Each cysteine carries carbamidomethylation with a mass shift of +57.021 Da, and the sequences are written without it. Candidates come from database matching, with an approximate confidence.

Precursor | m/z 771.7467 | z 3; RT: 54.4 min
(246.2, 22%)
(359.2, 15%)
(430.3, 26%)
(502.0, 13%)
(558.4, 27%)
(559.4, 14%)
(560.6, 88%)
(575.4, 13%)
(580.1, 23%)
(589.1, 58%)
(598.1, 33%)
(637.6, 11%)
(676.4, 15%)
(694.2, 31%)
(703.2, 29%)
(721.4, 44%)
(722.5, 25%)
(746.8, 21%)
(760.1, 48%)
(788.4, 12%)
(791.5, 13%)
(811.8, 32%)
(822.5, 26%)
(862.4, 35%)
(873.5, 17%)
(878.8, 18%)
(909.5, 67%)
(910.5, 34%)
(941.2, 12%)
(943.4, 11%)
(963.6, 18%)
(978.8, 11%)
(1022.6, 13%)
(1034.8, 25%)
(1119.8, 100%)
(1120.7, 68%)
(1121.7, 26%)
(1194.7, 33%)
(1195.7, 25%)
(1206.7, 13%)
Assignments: 246.2 is y(2)+ | 359.2 is y(3)+ | 430.3 is y(4)+ | 558.4 is y(5)+ | 721.4 is y(6)+ | 822.5 is y(7)+ | 909.5 is y(8)+ | 1022.6 is y(9)+ | 1119.8 is y(10)+ | 560.6 is y(10)++ | 1206.7 is y(11)+ | 811.8 is y(16)++ | 791.5 is b(8)+ | 963.6 is b(10)+ | 1194.7 is b(13)+ | 598.1 is b(13)++ | 703.2 is b(15)++ | 746.8 is b(16)++ | 878.8 is b(18)++ | 1034.8 is b(21)++ | 502.0 is b(11)-H2O++ | 589.1 is b(13)-H2O++ | 637.6 is b(14)-H2O++ | 694.2 is b(15)-H2O++ | 788.4 is b(17)-H2O++ or b(17)-NH3++ | 722.5 is y(6)+ isotope | 910.5 is y(8)+ isotope | 1120.7 is y(10)+ isotope | 1195.7 is b(13)+ isotope
Sequences that fit: {"STHPVLGVATGSSPLSTYQALAR": 0.99}
Mods: none
Formula: C101H165N29O33
Theoretical neutral mass: 2312.2125 Da
Matched intensity: 81%
Taxon: Cutibacterium granulosum
Observed mass: 2312.218 Da

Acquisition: Source organism: Cutibacterium granulosum DSM 20700. enzyme=trypsin. Mass spectrometer Orbitrap Fusion Lumos, fragmentation CID. Fragment m/z values are accurate only to about 0.5.